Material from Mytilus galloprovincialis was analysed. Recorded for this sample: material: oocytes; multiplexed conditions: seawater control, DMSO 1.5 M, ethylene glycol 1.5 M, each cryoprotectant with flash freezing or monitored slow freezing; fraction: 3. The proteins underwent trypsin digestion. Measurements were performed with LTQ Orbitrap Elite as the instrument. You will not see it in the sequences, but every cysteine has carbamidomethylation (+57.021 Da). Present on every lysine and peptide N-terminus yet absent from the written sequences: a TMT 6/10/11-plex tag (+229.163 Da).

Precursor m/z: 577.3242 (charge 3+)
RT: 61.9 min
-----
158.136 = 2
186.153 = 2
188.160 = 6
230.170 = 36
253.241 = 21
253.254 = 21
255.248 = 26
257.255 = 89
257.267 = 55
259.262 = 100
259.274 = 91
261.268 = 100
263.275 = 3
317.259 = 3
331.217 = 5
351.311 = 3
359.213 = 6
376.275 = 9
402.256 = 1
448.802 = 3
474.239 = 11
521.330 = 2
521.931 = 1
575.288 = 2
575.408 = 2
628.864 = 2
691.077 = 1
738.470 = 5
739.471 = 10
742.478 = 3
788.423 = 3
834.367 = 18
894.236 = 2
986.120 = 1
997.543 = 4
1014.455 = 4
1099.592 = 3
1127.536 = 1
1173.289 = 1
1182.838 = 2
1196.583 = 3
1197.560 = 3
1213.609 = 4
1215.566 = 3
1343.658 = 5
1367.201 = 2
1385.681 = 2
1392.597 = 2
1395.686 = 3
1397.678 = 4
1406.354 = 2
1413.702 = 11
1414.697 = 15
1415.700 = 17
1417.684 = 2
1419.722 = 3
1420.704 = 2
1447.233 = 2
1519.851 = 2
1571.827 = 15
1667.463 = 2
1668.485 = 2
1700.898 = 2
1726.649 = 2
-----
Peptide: EDTSGDYKK, fairly confident
PTMs: only the fixed ones; Error: +0.3 ppm; Bond coverage: 5 of 8; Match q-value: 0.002; Protein match: Annexin (MGAL_10B077544, A0A8B6CAA6); Species: Mytilus galloprovincialis; Observed mass: 1728.951 Da; Order not shown by the fragments: S4-D6, Y7-K8
Annotated peaks: 376.275 -> y1 | 448.802 -> y3^2 | 628.864 -> y7^2 | 359.213 -> b1 | 474.239 -> b2 | 575.288 -> b3 | 834.367 -> b6 | 331.217 -> a1 | 230.170 -> cleaved tag